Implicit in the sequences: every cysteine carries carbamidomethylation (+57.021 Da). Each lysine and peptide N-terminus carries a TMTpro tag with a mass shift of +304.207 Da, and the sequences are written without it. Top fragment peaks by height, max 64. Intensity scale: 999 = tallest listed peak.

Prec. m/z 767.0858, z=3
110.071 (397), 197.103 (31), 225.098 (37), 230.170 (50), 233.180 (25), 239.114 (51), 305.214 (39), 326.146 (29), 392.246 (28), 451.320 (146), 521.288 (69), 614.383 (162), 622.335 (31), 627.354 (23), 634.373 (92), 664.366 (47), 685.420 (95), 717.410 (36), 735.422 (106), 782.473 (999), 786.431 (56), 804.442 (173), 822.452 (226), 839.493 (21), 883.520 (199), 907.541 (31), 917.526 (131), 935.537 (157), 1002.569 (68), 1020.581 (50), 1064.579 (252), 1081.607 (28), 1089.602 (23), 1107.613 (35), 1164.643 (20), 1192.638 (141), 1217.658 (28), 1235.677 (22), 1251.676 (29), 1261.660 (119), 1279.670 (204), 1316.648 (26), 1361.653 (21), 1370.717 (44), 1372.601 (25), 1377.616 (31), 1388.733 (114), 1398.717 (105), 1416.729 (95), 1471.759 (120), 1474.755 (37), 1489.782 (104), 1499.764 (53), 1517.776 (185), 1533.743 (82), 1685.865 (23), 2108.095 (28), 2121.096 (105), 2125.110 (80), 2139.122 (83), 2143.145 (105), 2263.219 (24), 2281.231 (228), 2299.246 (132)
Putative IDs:
* SELTSIEQSHTPAYK - 99%
Formula: C89[13C]14H165N21[15N]4O33
Monoisotopic mass: 2298.2353 Da
Precursor neutral mass: 2298.236 Da
Identified fragments: 110.071: immonium H; 197.103: internal SH-CO; 225.098: internal SH; 239.114: internal HT; 305.214: cleaved tag; 326.146: internal SHT; 392.246: b1; 451.320: y1; 521.288: b2; 614.383: y2; 634.373: b3; 685.420: y3; 717.410: b4-H2O; 735.422: b4; 782.473: y4; 804.442: b5-H2O; 822.452: b5; 883.520: y5; 907.541: a6; 917.526: b6-H2O; 935.537: b6; 1002.569: y6-H2O; 1020.581: y6; 1064.579: b7; 1089.602: y7-H2O; 1107.613: y7; 1164.643: a8; 1192.638: b8; 1217.658: y8-H2O; 1235.677: y8; 1251.676: a9; 1261.660: b9-H2O; 1279.670: b9; 1388.733: a10; 1398.717: b10-H2O; 1416.729: b10; 1489.782: a11; 1499.764: b11-H2O; 1517.776: b11; 1685.865: b13; 2299.246: prec

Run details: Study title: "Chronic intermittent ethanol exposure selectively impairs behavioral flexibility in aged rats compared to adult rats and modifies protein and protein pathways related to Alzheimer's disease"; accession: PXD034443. The sample analysed here came from Rattus norvegicus. Proteolysis was carried out with trypsin. The instrument used was Q Exactive HF.